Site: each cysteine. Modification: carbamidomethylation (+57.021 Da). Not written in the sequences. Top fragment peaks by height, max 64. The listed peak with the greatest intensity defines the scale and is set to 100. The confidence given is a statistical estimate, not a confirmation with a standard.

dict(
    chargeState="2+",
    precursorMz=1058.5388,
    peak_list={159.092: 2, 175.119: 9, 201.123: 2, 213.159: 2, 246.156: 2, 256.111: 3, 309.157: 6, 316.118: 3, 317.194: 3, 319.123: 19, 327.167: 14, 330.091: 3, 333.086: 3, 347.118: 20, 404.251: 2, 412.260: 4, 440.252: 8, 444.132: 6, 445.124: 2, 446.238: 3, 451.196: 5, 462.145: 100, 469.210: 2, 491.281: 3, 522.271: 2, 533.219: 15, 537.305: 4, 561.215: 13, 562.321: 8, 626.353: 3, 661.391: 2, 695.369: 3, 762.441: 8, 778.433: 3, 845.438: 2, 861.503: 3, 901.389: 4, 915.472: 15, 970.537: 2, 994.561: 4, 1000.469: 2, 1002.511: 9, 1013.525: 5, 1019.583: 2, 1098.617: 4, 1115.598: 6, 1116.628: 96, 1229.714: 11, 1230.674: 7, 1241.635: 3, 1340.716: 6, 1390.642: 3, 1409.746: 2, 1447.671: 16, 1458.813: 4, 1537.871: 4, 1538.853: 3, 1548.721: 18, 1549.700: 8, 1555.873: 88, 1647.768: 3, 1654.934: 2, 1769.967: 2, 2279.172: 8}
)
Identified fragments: b3 (462.145); y12 (1116.628); y16 (1555.873); b2 (347.118); a2 (319.123); a4 (533.219); internal PTQ (327.167); b4 (561.215); y13 (1229.714); y6 (562.321); y8 (762.441); internal PTQL (440.252); b3-H2O (444.132); internal PTQ-H2O (309.157); y16-H2O (1537.871); y15 (1458.813); y12-H2O (1098.617); internal PTQLP (537.305); y5 (491.281); y16-NH3 (1538.853); y9 (861.503); y16++ (778.433); b8 (1000.469); y11 (1019.583); y18 (1769.967); y17 (1654.934); internal TV (201.123); y4 (404.251); y7 (661.391); W immonium (159.092)
Peptide matches:
- CWDVPTQLPGTVTVASTGVK - 99%
PTMs: only the fixed ones | Formula: C93H150N24O30S | Theoretical neutral mass: 2115.0670 Da | Error: -1.9 ppm | Backbone bonds with an ion: 13 of 19 | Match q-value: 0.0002 | Source protein: Thermophilic serine proteinase (SRIMR7_31970, A0ABY3Z8Z8) | Species: Streptomyces rimosus

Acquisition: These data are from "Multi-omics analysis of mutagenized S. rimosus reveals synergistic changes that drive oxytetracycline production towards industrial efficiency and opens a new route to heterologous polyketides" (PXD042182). Biological source: Streptomyces rimosus subsp. rimosus. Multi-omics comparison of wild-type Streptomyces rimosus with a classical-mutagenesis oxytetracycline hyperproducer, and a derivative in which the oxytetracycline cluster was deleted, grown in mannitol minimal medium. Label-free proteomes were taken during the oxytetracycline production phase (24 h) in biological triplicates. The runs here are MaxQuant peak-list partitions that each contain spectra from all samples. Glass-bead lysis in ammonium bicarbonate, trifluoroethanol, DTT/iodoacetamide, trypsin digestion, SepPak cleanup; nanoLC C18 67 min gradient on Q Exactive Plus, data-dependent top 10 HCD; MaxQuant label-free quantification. Experimental condition: material: cells. Protein digestion was performed with trypsin. Fragment peaks have been charge-reduced to 1+ wherever their charge could be determined.